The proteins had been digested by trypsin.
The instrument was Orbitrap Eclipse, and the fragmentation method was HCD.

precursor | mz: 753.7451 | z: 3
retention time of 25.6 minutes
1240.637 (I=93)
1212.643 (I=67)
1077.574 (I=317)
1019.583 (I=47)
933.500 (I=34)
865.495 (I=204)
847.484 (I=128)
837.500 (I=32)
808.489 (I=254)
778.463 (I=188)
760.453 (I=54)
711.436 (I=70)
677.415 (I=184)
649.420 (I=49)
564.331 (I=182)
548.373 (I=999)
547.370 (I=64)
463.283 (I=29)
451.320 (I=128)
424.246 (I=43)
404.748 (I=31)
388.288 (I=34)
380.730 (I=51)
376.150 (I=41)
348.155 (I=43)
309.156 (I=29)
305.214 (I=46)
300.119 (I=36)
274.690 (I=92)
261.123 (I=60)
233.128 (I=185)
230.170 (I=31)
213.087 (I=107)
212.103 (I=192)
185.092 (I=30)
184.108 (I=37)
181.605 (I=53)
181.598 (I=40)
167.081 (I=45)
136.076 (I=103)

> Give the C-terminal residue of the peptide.
Lysine (K)

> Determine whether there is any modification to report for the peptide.
Yes, specifically a TMTpro tag on the N-terminus and a TMTpro tag on K15.

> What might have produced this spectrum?
(tmtpro)-TGTITSPDYPNPYPK(tmtpro) [0.99]

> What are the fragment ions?
y1 at 451.320, y2 at 548.373, y2++ at 274.690, y3 at 711.436, y4 at 808.489, y4++ at 404.748, y6 at 1019.583, b2 at 463.283, b3 at 564.331, b4 at 677.415, b5 at 778.463, b6 at 865.495, b8 at 1077.574, b9 at 1240.637, b5-H2O at 760.453, b6-H2O at 847.484, a4 at 649.420, a6 at 837.500, a9 at 1212.643, internal-SP-H2O at 167.081, internal-PN-CO at 184.108, internal-SP at 185.092, internal-PN at 212.103, internal-PD at 213.087, internal-YP-CO at 233.128, internal-YP at 261.123, internal-SPD at 300.119, internal-PNP at 309.156, internal-PDY at 376.150, immonium Y at 136.076, intact tag at 305.214

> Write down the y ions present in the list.
y1, y2, y3, y4 and y6.

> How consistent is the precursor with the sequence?
With a calculated m/z of 753.7433, the error comes to +2.4 ppm.

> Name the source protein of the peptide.
Mannan-binding lectin serine protease 1 (Masp1, P98064), residues 199 to 213.